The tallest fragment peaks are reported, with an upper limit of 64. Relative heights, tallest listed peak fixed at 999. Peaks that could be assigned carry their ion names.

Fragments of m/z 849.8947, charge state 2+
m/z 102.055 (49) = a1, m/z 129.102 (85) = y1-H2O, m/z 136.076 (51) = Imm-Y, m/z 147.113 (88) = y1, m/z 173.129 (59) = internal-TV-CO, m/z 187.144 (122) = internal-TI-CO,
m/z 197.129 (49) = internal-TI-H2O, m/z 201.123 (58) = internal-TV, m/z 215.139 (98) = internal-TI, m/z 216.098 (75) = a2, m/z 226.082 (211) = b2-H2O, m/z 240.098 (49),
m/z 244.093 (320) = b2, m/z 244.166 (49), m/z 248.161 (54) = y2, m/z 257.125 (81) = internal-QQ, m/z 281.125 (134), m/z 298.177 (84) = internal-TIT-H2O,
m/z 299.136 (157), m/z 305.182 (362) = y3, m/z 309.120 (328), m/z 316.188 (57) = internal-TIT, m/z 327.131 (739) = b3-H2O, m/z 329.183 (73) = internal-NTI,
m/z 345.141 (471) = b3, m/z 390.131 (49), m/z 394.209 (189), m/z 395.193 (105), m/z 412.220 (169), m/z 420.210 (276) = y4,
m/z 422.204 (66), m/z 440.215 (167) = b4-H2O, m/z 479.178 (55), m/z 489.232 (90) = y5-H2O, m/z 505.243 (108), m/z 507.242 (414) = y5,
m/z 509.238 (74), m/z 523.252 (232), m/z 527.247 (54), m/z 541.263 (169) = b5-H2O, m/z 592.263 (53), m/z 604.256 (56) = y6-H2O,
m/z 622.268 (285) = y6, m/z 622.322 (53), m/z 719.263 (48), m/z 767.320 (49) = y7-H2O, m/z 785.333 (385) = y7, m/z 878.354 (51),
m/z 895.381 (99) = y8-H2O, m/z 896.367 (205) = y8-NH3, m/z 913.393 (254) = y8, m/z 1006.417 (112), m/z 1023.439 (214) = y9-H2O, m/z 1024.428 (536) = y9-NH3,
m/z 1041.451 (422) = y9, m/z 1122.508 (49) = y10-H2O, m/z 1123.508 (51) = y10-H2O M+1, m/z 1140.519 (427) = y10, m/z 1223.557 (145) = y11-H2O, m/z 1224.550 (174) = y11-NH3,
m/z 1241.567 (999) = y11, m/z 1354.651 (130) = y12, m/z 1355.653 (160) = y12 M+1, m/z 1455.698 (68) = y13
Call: ENTITVQQYDSN(deam)GTK
Confidence: high, 99%
Formula: C70H111N19O30
Theoretical neutral mass: 1697.7744 Da
Error: +0.2 ppm
Intensity explained: 81%
Bond coverage: 13 of 14
Order not shown by the fragments: E1-N2

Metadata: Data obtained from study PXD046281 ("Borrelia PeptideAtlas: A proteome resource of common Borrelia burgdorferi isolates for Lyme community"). Species of origin: Borreliella burgdorferi. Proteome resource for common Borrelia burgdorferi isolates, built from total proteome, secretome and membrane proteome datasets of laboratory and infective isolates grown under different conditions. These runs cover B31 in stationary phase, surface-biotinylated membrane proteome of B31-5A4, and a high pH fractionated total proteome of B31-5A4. Sample conditions: run type: fraction series; strain: B31-5A4; extract: total proteome, high pH reversed-phase fractionation; fraction: fraction 8.